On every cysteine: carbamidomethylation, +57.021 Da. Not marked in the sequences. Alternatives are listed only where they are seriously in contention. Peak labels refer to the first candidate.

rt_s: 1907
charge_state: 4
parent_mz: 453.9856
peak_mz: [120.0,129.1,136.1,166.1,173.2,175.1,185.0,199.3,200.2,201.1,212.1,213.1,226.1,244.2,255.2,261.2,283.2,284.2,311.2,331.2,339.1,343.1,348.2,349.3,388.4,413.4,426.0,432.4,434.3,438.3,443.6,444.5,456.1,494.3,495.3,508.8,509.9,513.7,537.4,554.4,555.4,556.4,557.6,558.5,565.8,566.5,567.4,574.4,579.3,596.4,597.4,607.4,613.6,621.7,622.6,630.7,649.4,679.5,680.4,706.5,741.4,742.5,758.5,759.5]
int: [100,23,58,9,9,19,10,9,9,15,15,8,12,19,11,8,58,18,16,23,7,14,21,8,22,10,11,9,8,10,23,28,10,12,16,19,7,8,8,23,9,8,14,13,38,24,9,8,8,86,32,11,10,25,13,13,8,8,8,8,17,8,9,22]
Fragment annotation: y1 +R 175.1 | y2 +R 331.2 | y6^2 388.4 | y8^2 +LQ 508.8 | y9^2 +N 565.8 | y10^2 +E 630.7 | b2 +KD 244.2 | b5 +PNV 554.4 | b4-NH3 438.3 | b5-NH3 537.4 | b5 M+1 555.4
Best hit: KDPNVENLQSIEDRR
Match probability: 99%
Mods: none
Intensity explained: 18%
Backbone bonds with an ion: 7 of 14
Source protein: Succinate dehydrogenase [ubiquinone] iron-sulfur subunit, mitochondrial (TGME49_215280, A0A125YH79)
Observed mass: 1811.913 Da
Order not shown by the fragments: K1-D2, P3-V5, L8-Q9, S10-D13

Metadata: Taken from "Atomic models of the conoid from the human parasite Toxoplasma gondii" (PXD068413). The biological material was derived from Toxoplasma gondii. Isolated conoid preparation run on 12% Bis-Tris SDS-PAGE, lanes cut into three sections and pooled, in-gel trypsin digestion; 2 h gradient on C18 CSH nanocolumn, Orbitrap Eclipse OT-IT-HCD. Enzyme: trypsin. Instrument used: Orbitrap Eclipse. Low-resolution MS/MS; allow 0.5 m/z on fragment masses.